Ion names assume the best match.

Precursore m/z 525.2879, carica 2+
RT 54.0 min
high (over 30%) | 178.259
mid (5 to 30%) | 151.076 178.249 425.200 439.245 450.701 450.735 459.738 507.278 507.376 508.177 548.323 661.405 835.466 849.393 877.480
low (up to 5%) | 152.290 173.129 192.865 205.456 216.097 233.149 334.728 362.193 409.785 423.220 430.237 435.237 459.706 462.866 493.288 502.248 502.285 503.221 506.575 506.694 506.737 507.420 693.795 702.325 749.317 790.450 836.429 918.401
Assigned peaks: y7-H2O++ at 430.237, y3 at 435.237, y7++ at 439.245, b8-H2O++ at 450.735, b8++ at 459.738, p-CH4SO++ at 493.288, b5 at 502.248, y4 at 548.323, y5 at 661.405, y6 at 790.450, y7 at 877.480
What it could be:
  TASELLM(ox)RL (high, 99%)
Molecular formula: C44H80N12O15S
Error: +2.4 ppm
Matched intensity: 25%
Backbone bonds with an ion: 6 of 8
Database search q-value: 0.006
Taxon: Homo sapiens
Neutral mass: 1048.561 Da

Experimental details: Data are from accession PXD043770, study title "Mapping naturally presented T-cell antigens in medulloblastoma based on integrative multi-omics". Organism of origin: Homo sapiens. Sample conditions: material: brain tumor tissue; clinical group: medulloblastoma; extract: HLA class I immunoprecipitation (W6/32). Proteolytic digestion was not part of the sample preparation. The instrument was Orbitrap Fusion Lumos, and the fragmentation method was CID.